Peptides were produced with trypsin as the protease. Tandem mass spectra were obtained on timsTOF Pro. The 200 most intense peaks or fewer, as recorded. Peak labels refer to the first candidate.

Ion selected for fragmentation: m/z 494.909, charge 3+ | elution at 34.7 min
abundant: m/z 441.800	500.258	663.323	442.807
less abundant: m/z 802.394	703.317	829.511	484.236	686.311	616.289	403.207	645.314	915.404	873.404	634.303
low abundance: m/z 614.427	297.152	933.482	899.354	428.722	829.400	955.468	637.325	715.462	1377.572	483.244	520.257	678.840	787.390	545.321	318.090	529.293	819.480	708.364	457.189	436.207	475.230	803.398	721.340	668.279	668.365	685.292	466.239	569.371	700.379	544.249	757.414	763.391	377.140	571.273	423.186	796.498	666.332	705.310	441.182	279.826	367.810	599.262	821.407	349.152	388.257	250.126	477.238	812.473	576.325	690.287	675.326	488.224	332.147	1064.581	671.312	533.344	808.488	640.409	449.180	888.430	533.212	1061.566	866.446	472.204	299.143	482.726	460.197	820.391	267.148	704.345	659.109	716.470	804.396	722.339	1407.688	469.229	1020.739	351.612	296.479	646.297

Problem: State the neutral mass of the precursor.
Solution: That works out to 1481.705 Da: (m/z − 1.00728) × 3.

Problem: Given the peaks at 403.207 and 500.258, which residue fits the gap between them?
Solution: Subtraction gives 97.051, which matches the residue mass of proline (P) (97.053).

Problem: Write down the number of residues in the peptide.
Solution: Residue count: 12.

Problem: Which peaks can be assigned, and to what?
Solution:
y_3 +NNR: 403.207
y_4 +P: 500.258
y_5 +Y: 663.323
b_4: 520.257
b_5 +N: 634.303
b_6 +S: 721.340
b_7 +V: 820.391
y_5-NH3: 646.297
b_5-H2O: 616.289
b_6-H2O: 703.317
b_7-H2O: 802.394
int(FNS): 349.152
b_6+i: 722.339
b_7-H2O+i: 803.398
b_7-H2O+2i: 804.396

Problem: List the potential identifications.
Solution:
1. QPFFNSVYPNNR	near certain

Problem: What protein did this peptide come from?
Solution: TonB-dependent receptor (BKM63_04855, A0A1J7BY14), residues 659 to 670; the same sequence is also encoded elsewhere (other genes: 1).

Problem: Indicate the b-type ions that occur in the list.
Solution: b4, b5, b6 and b7.